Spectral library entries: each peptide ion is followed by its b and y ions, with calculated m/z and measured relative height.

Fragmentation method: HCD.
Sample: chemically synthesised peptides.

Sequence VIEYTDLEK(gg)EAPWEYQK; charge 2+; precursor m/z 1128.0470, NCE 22
147.113:70 y1
213.160:100 b2
275.171:140 y2
342.202:160 b3
438.235:280 y3
505.266:90 b4
567.277:110 y4
703.346:80 b11 2+
721.340:220 b6
834.424:110 b7
850.409:1000 y6
875.918:60 y13 2+
921.446:530 y7
957.449:230 y14 2+
963.467:270 b8
1021.971:390 y15 2+
1050.489:360 y8
1054.994:80 b16 2+
1205.605:110 b9
1292.627:340 y9
1334.647:280 b10
1405.685:430 b11
1421.670:250 y10
1534.754:110 y11
1649.781:130 y12

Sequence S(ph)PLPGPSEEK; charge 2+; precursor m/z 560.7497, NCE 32
147.113:40 y1
265.058:30 b2
276.155:30 y2
372.182:160 y7 2+
378.142:210 b3
589.283:70 y5
646.304:80 y6
743.357:1000 y7
856.441:30 y8

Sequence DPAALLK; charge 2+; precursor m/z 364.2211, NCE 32
147.113:720 y1
213.087:320 b2
260.197:640 y2
284.124:200 b3
306.708:580 y6 2+
355.161:180 b4
373.281:270 y3
444.318:380 y4
468.245:40 b5
515.355:1000 y5
612.408:100 y6

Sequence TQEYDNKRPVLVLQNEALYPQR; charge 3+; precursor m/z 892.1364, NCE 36
175.119:450 y1
230.114:1000 b2
303.178:70 y2
359.156:380 b3
400.230:710 y3
563.294:600 y4
616.307:50 b10 2+
672.849:100 b11 2+
676.378:380 y5
722.383:70 b12 2+
747.415:780 y6
876.457:350 y7
962.560:80 y16 2+
990.500:820 y8
1019.581:310 y17 2+
1035.485:60 b8
1077.095:170 y18 2+
1118.559:480 y9
1158.627:380 y19 2+
1223.148:440 y20 2+
1231.643:420 y10
1330.711:160 y11
1344.691:100 b11
1443.795:90 y12
1542.864:60 y13
1556.843:70 b13
1639.917:210 y14

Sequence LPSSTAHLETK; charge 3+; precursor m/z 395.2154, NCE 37
147.113:660 y1
211.144:110 b2
248.160:1000 y2
314.177:160 y5 2+
347.680:50 b7 2+
349.695:110 y6 2+
377.203:260 y3
400.219:70 y7 2+
443.735:100 y8 2+
487.251:60 y9 2+
490.287:550 y4
627.346:470 y5
694.352:70 b7
698.383:290 y6
799.431:170 y7
886.463:150 y8
973.495:210 y9

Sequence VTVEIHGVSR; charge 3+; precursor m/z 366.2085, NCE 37
175.119:290 y1
201.123:560 b2
262.151:90 y2
278.154:700 y5 2+
334.696:40 y6 2+
361.219:80 y3
418.241:1000 y4
555.300:620 y5
668.384:220 y6
797.426:250 y7

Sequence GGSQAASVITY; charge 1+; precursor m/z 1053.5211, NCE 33
115.050:57 b2
182.081:86 y1
202.082:143 b3
283.129:486 y2
330.141:400 b4
396.213:143 y3
401.178:971 b5
472.215:1000 b6
559.247:857 b7
658.315:800 b8
771.400:314 b9
872.447:229 b10

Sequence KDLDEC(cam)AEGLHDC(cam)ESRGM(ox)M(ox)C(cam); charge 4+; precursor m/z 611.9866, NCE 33
179.048:1000 y1
244.129:170 b2
301.145:40 b5 2+
326.084:110 y2
357.213:180 b3
381.160:50 b6 2+
416.679:10 b7 2+
472.240:330 b4
530.141:10 y4
566.253:10 b10 2+
587.235:20 b15 3+
601.283:290 b5
634.782:50 b11 2+
639.268:30 b16 3+
657.720:90 y10 2+
692.296:50 b12 2+
707.287:260 b18 3+
742.773:90 y12 2+
756.299:80 b19 3+
761.313:150 b6
807.294:60 y13 2+
832.351:80 b7
842.813:90 y14 2+
922.828:20 y15 2+
1018.415:20 b9
1060.427:20 b18 2+
1131.499:30 b10
1177.374:20 y9

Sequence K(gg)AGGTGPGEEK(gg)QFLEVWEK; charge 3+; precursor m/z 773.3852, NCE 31
147.113:340 y1
276.155:360 y2
314.182:500 b2
370.688:30 b8 2+
371.204:260 b3
428.225:120 b4
435.209:30 b9 2+
462.235:1000 y3
499.731:20 b10 2+
529.273:250 b5
561.303:530 y4
586.294:350 b6
620.799:230 b11 2+
660.851:230 y9 2+
683.347:40 b7
684.829:150 b12 2+
690.346:580 y5
725.372:90 y10 2+
740.369:170 b8
758.363:160 b13 2+
803.430:620 y6
814.905:100 b14 2+
818.404:30 y12 2+
866.931:380 y13 2+
869.411:260 b9
879.426:160 b15 2+
895.441:340 y14 2+
928.961:100 b16 2+
945.965:280 y15 2+
950.498:900 y7
974.476:200 y16 2+
998.454:290 b10
1002.987:530 y17 2+
1038.505:210 y18 2+
1078.557:540 y8
1086.521:40 b18 2+
1240.592:50 b11
1320.695:130 y9
1368.650:30 b12
1449.737:70 y10

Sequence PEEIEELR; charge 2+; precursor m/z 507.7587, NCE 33
175.119:140 y1
227.103:560 b2
288.203:290 y2
356.145:360 b3
417.246:130 y3
469.229:60 b4
546.288:310 y4
598.272:20 b5
659.372:400 y5
727.314:30 b6
788.415:1000 y6
917.457:850 y7

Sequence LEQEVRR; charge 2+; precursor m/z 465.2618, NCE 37
175.119:1000 y1
243.134:220 b2
344.198:400 y5 2+
408.720:400 y6 2+
430.288:100 y3
687.390:60 y5